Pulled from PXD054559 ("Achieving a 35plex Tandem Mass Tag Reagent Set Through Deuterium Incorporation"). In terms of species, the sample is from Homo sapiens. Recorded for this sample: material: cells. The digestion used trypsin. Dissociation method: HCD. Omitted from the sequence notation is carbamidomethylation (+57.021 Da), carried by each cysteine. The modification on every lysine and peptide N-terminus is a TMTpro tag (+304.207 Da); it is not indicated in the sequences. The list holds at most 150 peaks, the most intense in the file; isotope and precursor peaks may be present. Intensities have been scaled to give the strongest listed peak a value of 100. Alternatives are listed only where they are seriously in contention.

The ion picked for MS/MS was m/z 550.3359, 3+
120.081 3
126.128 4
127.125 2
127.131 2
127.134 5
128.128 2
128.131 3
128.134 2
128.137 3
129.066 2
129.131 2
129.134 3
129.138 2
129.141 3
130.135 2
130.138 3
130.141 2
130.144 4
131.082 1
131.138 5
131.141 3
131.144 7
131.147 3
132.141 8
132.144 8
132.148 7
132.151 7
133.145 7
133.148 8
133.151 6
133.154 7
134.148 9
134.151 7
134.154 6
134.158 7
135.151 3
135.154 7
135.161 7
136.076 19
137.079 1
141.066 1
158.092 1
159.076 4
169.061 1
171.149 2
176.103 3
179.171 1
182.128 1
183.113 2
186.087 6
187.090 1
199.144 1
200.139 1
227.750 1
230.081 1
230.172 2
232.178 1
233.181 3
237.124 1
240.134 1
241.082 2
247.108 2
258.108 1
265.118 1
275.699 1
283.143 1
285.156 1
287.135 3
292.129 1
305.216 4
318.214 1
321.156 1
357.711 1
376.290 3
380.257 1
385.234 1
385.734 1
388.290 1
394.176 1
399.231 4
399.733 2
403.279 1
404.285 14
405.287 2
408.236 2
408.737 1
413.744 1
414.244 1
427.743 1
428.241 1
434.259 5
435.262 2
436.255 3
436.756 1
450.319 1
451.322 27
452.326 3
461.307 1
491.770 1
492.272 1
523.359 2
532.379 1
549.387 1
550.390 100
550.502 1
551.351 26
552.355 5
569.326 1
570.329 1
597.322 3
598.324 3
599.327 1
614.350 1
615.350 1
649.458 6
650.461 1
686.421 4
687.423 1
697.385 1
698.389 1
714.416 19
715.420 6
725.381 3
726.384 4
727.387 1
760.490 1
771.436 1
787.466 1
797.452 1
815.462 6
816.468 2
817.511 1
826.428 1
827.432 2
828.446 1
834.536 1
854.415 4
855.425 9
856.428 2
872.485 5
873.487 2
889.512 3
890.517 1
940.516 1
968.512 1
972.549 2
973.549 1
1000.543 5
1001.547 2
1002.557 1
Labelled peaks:
y1: 451.322
y2++: 275.699
y3: 649.458
y5: 834.536
b1: 404.285
b3: 714.416
b4: 815.462
b5: 872.485
b6: 1000.543
y2-H2O: 532.379
y4-NH3: 760.490
y5-NH3: 817.511
b4-H2O: 797.452
a1: 376.290
a2: 523.359
a3: 686.421
a4: 787.466
a6: 972.549
int. TG-CO: 131.082
int. TG-H2O: 141.066
int. GQ-CO: 158.092
int. TG: 159.076
int. VV-CO: 171.149
int. GQ: 186.087
int. VV: 199.144
int. YT-CO: 237.124
int. YT-H2O: 247.108
int. YT: 265.118
int. GQV: 285.156
int. TGQ: 287.135
imm. F: 120.081
imm. Y: 136.076
intact tag: 305.216
reporter ion: 126.128
reporter ion: 127.125
reporter ion: 127.131
reporter ion: 127.134
reporter ion: 128.128
reporter ion: 128.131
reporter ion: 128.134
reporter ion: 128.137
reporter ion: 129.131
reporter ion: 129.134
reporter ion: 129.138
reporter ion: 129.141
reporter ion: 130.135
reporter ion: 130.138
reporter ion: 130.141
reporter ion: 130.144
reporter ion: 131.138
reporter ion: 131.141
reporter ion: 131.144
reporter ion: 131.147
reporter ion: 132.141
reporter ion: 132.144
reporter ion: 132.148
reporter ion: 132.151
reporter ion: 133.145
reporter ion: 133.148
reporter ion: 133.151
reporter ion: 133.154
reporter ion: 134.148
reporter ion: 134.151
reporter ion: 134.154
reporter ion: 134.158
reporter ion: 135.151
reporter ion: 135.154
reporter ion: 135.161
imm. Y 13C: 137.079
int. GQ 13C: 187.090
b1 13C: 405.287
y1 13C: 452.326
y3 13C: 650.461
a3 13C: 687.423
b3 13C: 715.420
b4 13C: 816.468
b5 13C: 873.487
a6 13C: 973.549
b6 13C: 1001.547
b6 13C2: 1002.557
Peptide: VFYTGQVVK
Estimated confidence: 0.99
Formula: C66[13C]14H127N13[15N]4O19
Theoretical neutral mass: 1647.9845 Da
Matched intensity: 59%
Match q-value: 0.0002
From protein: Protein RRP5 homolog (PDCD11, Q14690)
Location: 585-593
Measured neutral mass: 1647.986 Da